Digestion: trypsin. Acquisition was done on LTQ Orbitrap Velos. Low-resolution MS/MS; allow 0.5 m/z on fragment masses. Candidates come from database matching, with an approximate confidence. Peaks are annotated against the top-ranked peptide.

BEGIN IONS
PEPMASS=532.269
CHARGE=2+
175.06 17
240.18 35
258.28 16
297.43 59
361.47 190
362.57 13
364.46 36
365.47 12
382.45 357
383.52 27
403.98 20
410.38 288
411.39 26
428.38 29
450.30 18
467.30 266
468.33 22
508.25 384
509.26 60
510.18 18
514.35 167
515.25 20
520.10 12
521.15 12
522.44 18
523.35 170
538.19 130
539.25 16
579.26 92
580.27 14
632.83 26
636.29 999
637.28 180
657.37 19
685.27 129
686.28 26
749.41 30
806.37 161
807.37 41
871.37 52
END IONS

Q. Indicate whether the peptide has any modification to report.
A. Modifications to report: none.

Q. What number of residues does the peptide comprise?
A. Its length is 9 residues.

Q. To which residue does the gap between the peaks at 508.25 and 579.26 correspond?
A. The step is 71.01; alanine (A) has residue mass 71.04 and matches it.

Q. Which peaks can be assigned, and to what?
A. 175.06: y1; 240.18: b2-H2O; 428.38: b4; 467.30: b5-H2O; 468.33: b5-H2O M+1; 508.25: y3; 509.26: y3 M+1; 523.35: p-H2O++; 538.19: b6-H2O; 579.26: y4; 580.27: y4 M+1; 636.29: y5; 637.28: y5 M+1; 685.27: b7-H2O; 749.41: y6; 806.37: y7; 807.37: y7 M+1; 871.37: b8-H2O

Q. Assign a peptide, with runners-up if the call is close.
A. EQGIGAFWR (99%)